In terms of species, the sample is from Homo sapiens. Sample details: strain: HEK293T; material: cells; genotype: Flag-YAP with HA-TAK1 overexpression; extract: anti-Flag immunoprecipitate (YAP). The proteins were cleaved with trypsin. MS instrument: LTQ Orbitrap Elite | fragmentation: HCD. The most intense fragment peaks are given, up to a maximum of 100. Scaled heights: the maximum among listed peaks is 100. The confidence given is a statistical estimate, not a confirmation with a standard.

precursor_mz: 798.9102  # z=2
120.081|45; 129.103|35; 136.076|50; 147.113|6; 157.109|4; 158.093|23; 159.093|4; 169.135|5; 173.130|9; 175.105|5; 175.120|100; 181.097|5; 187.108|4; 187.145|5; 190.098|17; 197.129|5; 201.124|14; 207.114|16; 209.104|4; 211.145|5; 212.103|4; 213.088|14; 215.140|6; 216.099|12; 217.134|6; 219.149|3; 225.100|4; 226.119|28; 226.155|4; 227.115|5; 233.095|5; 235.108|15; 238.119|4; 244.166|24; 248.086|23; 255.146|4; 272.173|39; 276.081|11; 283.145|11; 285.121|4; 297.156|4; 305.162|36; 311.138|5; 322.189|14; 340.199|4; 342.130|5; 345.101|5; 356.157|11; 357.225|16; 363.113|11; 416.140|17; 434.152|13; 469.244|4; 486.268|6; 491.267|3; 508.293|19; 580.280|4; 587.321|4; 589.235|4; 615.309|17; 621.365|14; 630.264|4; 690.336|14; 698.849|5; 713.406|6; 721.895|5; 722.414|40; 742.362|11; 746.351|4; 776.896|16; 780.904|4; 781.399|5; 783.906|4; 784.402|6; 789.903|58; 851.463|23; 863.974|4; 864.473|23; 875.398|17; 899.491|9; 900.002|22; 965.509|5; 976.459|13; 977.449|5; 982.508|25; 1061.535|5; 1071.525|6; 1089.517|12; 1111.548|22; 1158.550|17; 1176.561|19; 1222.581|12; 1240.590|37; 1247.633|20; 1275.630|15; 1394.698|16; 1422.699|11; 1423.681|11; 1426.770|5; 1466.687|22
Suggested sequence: ISREEMETLSVFR (confident, 99%)
Cleavages seen: 11 of 12
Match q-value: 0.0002
Species: Homo sapiens
Observed mass: 1595.806 Da
Order not fixed by the main ion series: T8-L9
Ion assignments: imm. F 120.081 | y1-H2O 157.109 | y1-NH3 158.093 | a2 173.130 | y1 175.120 | SV internal 187.108 | TL-CO internal 187.145 | TL-H2O internal 197.129 | b2 201.124 | TL internal 215.140 | y2-NH3 305.162 | y2 322.189 | b3-NH3 340.199 | b3 357.225 | b4-NH3 469.244 | b4 486.268 | y4-NH3 491.267 | y4 508.293 | b5 615.309 | y11-NH3++ 690.336 | y11++ 698.849 | y6 722.414 | y12++ 742.362 | b6 746.351 | parent-H2O++ 789.903 | y7 851.463 | b7 875.398 | y8 982.508 | a9 1061.535 | b9-H2O 1071.525 | b9 1089.517 | y9 1111.548 | b10-H2O 1158.550 | b10 1176.561 | y10-H2O 1222.581 | y10 1240.590 | a11 1247.633 | b11 1275.630 | a12 1394.698 | b12 1422.699 | y12-NH3 1466.687